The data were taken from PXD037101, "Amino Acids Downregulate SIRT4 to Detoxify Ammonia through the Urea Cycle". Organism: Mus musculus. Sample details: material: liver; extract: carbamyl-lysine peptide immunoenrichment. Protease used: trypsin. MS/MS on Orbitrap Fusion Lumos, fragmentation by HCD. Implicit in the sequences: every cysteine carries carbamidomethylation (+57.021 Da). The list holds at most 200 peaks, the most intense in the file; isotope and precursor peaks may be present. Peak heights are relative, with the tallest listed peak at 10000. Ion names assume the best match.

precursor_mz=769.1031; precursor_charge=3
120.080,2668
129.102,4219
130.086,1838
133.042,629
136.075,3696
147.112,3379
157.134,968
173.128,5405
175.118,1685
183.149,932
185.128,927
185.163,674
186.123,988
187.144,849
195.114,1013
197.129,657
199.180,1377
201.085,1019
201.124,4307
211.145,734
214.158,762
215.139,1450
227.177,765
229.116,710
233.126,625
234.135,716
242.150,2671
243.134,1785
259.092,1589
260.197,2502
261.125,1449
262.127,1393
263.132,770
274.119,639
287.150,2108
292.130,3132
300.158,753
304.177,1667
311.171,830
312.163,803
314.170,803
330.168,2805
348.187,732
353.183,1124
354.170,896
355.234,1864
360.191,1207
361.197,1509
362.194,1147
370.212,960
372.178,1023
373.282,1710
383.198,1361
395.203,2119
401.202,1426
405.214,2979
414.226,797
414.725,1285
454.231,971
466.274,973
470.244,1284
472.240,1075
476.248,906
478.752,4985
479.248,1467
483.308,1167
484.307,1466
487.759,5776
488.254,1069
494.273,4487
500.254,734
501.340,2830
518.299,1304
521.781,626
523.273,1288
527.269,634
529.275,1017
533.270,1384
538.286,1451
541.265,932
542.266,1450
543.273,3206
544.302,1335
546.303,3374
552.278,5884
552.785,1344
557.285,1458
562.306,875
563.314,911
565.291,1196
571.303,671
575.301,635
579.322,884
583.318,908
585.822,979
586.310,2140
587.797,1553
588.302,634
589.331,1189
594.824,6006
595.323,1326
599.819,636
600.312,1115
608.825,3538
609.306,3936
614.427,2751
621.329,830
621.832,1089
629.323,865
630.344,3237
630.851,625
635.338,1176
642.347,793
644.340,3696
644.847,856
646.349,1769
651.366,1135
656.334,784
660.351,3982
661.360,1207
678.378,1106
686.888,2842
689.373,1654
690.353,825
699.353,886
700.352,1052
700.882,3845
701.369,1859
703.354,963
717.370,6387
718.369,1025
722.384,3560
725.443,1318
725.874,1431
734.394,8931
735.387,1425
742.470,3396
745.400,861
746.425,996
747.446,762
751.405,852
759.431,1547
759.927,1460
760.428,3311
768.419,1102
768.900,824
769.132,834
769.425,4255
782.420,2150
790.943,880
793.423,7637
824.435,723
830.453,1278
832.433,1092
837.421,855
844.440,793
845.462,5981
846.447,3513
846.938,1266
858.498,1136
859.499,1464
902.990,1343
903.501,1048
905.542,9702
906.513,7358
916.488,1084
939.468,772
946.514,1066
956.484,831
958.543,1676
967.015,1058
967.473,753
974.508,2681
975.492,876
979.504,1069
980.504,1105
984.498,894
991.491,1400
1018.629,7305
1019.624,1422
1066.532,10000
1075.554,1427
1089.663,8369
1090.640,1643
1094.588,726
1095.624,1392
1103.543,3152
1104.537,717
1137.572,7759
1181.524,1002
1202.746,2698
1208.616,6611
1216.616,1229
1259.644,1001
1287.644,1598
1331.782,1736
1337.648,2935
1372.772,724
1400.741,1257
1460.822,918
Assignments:
m/z 147.112: y1
m/z 260.197: y2
m/z 373.282: y3
m/z 187.144: y3++
m/z 501.340: y4
m/z 614.427: y5
m/z 742.470: y6
m/z 905.542: y7
m/z 1018.629: y8
m/z 1089.663: y9
m/z 1202.746: y10
m/z 1331.782: y11
m/z 1460.822: y12
m/z 304.177: b2
m/z 546.303: b4
m/z 660.351: b5
m/z 717.370: b6
m/z 845.462: b7
m/z 974.508: b8
m/z 487.759: b8++
m/z 1103.543: b9
m/z 552.278: b9++
m/z 1216.616: b10
m/z 608.825: b10++
m/z 1287.644: b11
m/z 644.340: b11++
m/z 1400.741: b12
m/z 700.882: b12++
m/z 782.420: b13++
m/z 846.447: b14++
m/z 902.990: b15++
m/z 967.015: b16++
m/z 129.102: y1-H2O
m/z 130.086: y1-NH3
m/z 484.307: y4-NH3
m/z 725.443: y6-NH3
m/z 287.150: b2-NH3
m/z 529.275: b4-NH3
m/z 642.347: b5-H2O
m/z 699.353: b6-H2O
m/z 700.352: b6-NH3
m/z 414.226: b7-H2O++
m/z 414.725: b7-NH3++
m/z 956.484: b8-H2O
m/z 478.752: b8-H2O++
m/z 543.273: b9-H2O++
m/z 599.819: b10-H2O++
m/z 600.312: b10-NH3++
m/z 635.338: b11-H2O++
m/z 837.421: b14-H2O++
m/z 689.373: a6
m/z 946.514: a8
m/z 1075.554: a9
m/z 157.134: int(LA-CO)
m/z 185.128: int(LA)
m/z 186.123: int(GK)
m/z 199.180: int(LL-CO)
m/z 215.139: int(LE-CO)
m/z 227.177: int(LL)
m/z 242.150: int(QI)
m/z 243.134: int(LE)
m/z 259.092: int(EE)
m/z 292.130: int(YQ)
m/z 314.170: int(ELA)
m/z 355.234: int(IQL)
m/z 370.212: int(QIQ)
m/z 372.178: int(EEL)
m/z 405.214: int(LYQ)
m/z 476.248: int(ALYQ)
m/z 518.299: int(LYQI)
m/z 533.270: int(YQIQ)
m/z 120.080: immonium F
m/z 136.075: immonium Y
m/z 552.785: b9++ 13C
m/z 644.847: b11++ 13C
m/z 661.360: b5 13C
m/z 718.369: b6 13C
m/z 1019.624: y8 13C
m/z 1104.537: b9 13C
Rank 1: FRLENGKEELALYQIQLLK (confidence 0.99)
Modified residues: none
Molecular formula: C106H173N27O30
Theoretical neutral mass: 2304.2842 Da
Precursor error: +1.4 ppm
Bond coverage: 16 of 18
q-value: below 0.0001
Source protein: Bifunctional coenzyme A synthase (Coasy, Q9DBL7)
Position in protein: 300-318
Taxon: Mus musculus
Precursor neutral mass: 2304.287 Da
Further peaks fit a co-eluting peptide: SLEAACLALDVGYR [z=2] - y1 175.118, b2 201.124, b3 330.168, y3 395.203, b4 401.202, b5 472.240, y4 494.273, y6 722.384, y7 793.423, y9 1066.532, y10 1137.572, y11 1208.616, y12 1337.648